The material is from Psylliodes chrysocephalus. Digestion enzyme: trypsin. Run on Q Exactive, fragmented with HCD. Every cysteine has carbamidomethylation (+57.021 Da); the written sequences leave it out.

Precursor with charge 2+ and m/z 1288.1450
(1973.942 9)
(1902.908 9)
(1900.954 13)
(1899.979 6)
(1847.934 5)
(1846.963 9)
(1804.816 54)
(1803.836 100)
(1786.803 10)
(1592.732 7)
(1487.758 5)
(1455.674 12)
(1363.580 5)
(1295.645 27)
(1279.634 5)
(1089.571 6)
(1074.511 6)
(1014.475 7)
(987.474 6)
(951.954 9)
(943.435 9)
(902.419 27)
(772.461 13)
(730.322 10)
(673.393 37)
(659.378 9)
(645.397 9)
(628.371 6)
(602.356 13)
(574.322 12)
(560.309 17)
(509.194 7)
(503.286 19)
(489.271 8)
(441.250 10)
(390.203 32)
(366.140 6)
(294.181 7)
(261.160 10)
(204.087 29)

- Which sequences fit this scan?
    LFELVAVPNHCPALANVCEFFK 0.99

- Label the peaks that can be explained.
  {"1803.836": "y15", "673.393": "b6", "390.203": "b3", "1295.645": "y11", "902.419": "y15^2+", "503.286": "b4", "602.356": "b5", "772.461": "b7", "1455.674": "y12", "1786.803": "y15-NH3", "730.322": "y5", "441.250": "y3", "261.160": "b2", "645.397": "a6", "951.954": "y16^2+", "1973.942": "y17", "943.435": "y7", "1902.908": "y16", "489.271": "internal FELV", "1014.475": "y8", "509.194": "internal PNHC", "1592.732": "y13", "294.181": "y2", "987.474": "y17^2+", "1279.634": "precursor-NH3^2+"}

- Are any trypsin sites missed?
  Zero.

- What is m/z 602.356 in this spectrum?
  m/z 602.356 is assigned as b5, that is, the first 5 residues (LFELV), charge 1+.